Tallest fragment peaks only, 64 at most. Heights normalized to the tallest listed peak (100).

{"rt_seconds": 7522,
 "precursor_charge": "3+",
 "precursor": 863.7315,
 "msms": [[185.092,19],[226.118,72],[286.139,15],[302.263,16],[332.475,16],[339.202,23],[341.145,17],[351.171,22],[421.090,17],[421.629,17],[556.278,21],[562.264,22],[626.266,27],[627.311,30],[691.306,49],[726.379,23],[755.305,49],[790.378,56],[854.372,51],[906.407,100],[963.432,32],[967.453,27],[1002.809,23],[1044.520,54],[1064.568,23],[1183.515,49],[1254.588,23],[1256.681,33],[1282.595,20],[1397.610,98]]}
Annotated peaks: 351.17 = y3 +GM(ox)K, 626.27 = y6 +GM(ox)A, 755.31 = y7 +E, 854.37 = y8 +V, 967.45 = y9 +L, 906.41 = b7, 963.43 = b8 +G, 1183.52 = b10 +YG, 1282.60 = b11 +V, 1397.61 = b12 +D, 562.26 = y6-CH4SO, 691.31 = y7-CH4SO, 790.38 = y8-CH4SO, 1254.59 = a11, 226.12 = int(PQ), 286.14 = int(IDG), 339.20 = int(PQL), 341.15 = int(DPQ)
Best match: WRDGYIDGYGVDPQLVEGM(ox)AGM(ox)K, probability 0.90
Modified residues: oxidation on M19 and oxidation on M22
Formula: C113H169N29O37S2
Precursor mass error: +2.0 ppm
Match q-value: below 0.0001
Taxon: Chlorobaculum tepidum
Measured neutral mass: 2588.173 Da
Order taken from the database: W1-D7, Y9-G10, P13-Q14, G18-A20, G21-K23

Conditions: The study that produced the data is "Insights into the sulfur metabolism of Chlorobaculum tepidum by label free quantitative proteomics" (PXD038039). In terms of species, the sample is from Chlorobaculum tepidum TLS. The sample: material: whole cell lysate; time: 40 hours post incubation. enzyme=trypsin. Fragmentation used: HCD.